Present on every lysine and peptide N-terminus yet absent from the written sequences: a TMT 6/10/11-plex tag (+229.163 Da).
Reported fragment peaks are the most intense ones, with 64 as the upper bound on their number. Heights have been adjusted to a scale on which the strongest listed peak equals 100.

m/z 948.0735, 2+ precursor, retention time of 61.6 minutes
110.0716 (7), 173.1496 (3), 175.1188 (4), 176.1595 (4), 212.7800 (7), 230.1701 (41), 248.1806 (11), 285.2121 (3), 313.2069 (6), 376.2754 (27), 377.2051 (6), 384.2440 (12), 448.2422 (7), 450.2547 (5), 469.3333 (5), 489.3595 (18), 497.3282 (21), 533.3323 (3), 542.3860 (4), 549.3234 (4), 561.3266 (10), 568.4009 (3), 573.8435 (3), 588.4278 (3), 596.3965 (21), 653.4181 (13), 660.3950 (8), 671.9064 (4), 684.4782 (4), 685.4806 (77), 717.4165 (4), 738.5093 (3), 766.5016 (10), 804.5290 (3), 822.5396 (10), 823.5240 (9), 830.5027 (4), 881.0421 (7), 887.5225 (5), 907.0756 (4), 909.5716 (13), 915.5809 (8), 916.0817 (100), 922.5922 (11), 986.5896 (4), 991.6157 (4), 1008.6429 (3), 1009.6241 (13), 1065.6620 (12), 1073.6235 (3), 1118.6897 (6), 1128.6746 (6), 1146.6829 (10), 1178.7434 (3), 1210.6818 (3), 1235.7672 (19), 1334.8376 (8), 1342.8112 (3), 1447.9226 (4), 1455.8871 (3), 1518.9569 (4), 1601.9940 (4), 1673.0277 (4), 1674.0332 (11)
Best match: M(ox)ALVGLGVSHPVLK
Certainty: 0.99
Mods: oxidation on M1; Molecular formula: C81[13C]8H153N19[15N]2O21S; Calculated monoisotopic mass: 1894.1480 Da; Error: -8.2 ppm; Intensity explained: 81%; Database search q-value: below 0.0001
Labelled peaks: parent-CH4SO++ (916.0817) | y4 (685.4806) | tag ion (230.1701) | y1 (376.2754) | b3-CH4SO (497.3282) | b4-CH4SO (596.3965) | y10 (1235.7672) | y2 (489.3595) | b5-CH4SO (653.4181) | y6 (909.5716) | b9-CH4SO (1009.6241) | y8 (1065.6620) | b2-CH4SO (384.2440) | b8-CH4SO (922.5922) | b10-CH4SO (1146.6829) | b3 (561.3266) | y5 (822.5396) | b6-CH4SO (766.5016) | b7-CH4SO (823.5240) | b4 (660.3950) | y11 (1334.8376) | b2 (448.2422) | immonium H (110.0716) | b1 (377.2051) | b7 (887.5225) | y13 (1518.9569) | y12 (1447.9226) | b8 (986.5896) | b6 (830.5027) | y7-NH3 (991.6157) | b5 (717.4165) | y8++ (533.3323) | y9 (1178.7434) | y7 (1008.6429) | y3 (588.4278) | b10 (1210.6818) | b13-CH4SO (1455.8871) | b9 (1073.6235) | b12-CH4SO (1342.8112)

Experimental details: Species sampled: Equus caballus. The sample: strain: Warmblood; material: gluteus medius muscle; mixed groups: myofibrillar myopathy and control horses in one TMT10 set; extract: RIPA buffer protein extract, tryptic peptides. Digestion was done with trypsin. MS instrument: Q Exactive HF.